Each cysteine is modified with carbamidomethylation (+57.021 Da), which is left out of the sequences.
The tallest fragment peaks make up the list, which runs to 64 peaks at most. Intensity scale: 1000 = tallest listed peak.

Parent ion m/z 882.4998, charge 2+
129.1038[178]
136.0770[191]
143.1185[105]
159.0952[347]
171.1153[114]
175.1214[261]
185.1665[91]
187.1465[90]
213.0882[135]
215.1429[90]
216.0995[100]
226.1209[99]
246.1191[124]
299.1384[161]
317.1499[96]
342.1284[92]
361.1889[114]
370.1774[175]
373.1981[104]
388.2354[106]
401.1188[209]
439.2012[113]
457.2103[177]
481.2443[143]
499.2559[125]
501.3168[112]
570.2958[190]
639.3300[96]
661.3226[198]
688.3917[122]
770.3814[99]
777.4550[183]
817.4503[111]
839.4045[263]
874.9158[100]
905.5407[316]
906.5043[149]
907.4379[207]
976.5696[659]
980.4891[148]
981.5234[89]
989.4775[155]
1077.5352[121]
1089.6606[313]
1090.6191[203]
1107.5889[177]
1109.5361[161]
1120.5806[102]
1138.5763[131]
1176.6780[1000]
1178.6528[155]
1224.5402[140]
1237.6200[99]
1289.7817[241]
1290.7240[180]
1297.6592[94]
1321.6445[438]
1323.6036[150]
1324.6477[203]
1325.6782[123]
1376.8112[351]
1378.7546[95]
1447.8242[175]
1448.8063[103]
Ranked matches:
* TGSAASISLAQYLINVR, 0.99
Modifications: none; Theoretical neutral mass: 1762.9577 Da; Mass error: +15.5 ppm; Share of listed intensity explained: 42%; Cleavages seen: 11 of 16; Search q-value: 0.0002; Source protein: Poly(rC)-binding protein 2 (PCBP2, Q15366); Protein's organism: Homo sapiens
Labelled peaks: 1176.68 y10, 976.57 y8, 1376.81 y12, 905.54 y7, 1089.66 y9, 175.12 y1, 1289.78 y11, 136.08 Y immonium, 570.30 b7-H2O, 777.46 y6, 457.21 b6-H2O, 1447.82 y13, 370.18 b5-H2O, 299.14 b4-H2O, 501.32 y4, 388.24 y3, 216.10 int(GSA), 317.15 b4

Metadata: The sample is from Homo sapiens. Sample details: strain: HK-2; material: cells; treatment: sodium oxalate. Proteins were proteolysed with trypsin. Data were collected with HCD fragmentation on Q Exactive.